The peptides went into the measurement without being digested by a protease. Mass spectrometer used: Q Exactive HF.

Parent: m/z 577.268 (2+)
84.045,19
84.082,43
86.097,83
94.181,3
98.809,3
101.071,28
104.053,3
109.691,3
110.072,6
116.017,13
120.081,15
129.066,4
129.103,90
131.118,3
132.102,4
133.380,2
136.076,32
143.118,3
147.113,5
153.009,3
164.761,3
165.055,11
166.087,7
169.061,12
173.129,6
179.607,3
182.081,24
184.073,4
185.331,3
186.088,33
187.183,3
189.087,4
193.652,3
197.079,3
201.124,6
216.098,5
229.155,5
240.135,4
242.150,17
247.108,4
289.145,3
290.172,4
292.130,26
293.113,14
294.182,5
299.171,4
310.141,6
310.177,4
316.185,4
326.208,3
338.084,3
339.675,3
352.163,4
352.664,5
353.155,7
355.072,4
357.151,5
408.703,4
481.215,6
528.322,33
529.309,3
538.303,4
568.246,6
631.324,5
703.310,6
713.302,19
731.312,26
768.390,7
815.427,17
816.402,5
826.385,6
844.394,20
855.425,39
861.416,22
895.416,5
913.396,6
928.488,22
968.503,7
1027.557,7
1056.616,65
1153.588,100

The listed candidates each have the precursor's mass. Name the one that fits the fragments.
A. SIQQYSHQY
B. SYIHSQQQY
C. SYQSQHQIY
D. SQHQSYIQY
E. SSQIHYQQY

D, which is SQHQSYIQY. Matches among the b and y ions: 4 for A, 3 for B, 2 for C, 8 for D and 3 for E.

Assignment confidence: 0.99
Identified fragments: Imm-L/I = 86.097, Imm-Y = 136.076, Imm-Q = 101.071, y2-18 = 292.130, b6 = 731.312, y1 = 182.081, b7 = 844.394, b6-18 = 713.302, Imm-Q-17 = 84.045, y2-17 = 293.113, b3 = 353.155, b5 = 568.246, Imm-H = 110.072, b4 = 481.215, y2 = 310.141, a6 = 703.310, b7-18 = 826.385, a7 = 816.402, b6-18^2+ = 357.151, b2 = 216.098